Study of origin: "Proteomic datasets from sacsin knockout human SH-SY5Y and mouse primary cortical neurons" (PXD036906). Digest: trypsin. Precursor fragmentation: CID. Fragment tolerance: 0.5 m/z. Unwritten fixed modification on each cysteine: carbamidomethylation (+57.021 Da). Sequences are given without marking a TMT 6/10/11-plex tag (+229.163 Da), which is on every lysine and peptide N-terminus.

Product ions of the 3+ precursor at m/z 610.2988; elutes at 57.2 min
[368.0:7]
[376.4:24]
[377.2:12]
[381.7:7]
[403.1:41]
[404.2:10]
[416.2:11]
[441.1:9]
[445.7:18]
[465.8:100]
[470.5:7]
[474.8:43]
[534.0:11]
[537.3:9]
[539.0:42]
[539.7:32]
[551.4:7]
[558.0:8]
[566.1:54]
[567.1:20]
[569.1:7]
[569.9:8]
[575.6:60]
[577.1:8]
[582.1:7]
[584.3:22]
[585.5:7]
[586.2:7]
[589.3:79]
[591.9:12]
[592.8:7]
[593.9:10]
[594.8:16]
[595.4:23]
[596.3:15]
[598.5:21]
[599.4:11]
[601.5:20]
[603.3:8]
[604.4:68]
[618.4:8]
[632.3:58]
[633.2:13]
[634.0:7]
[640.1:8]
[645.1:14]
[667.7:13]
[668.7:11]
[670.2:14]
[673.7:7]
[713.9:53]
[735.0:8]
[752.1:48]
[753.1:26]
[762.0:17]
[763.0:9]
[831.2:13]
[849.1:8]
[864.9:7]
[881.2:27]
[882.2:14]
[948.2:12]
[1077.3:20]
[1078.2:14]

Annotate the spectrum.
403.1 = y3, 566.1 = y4, 752.1 = y5, 881.2 = y6, 441.1 = y6^2, 534.0 = y8^2, 598.5 = y9^2, 849.1 = b5, 948.2 = b6, 474.8 = b6^2, 1077.3 = b7, 539.0 = b7^2, 632.3 = b8^2, 713.9 = b9^2, 735.0 = y5-NH3, 831.2 = b5-H2O, 465.8 = b6-H2O^2, 604.4 = parent-H2O^3, 404.2 = y3 iso1, 567.1 = y4 iso1, 753.1 = y5 iso1, 882.2 = y6 iso1, 1078.2 = b7 iso1

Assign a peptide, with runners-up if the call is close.
QQFESVEWYNNR
Estimated confidence: 99%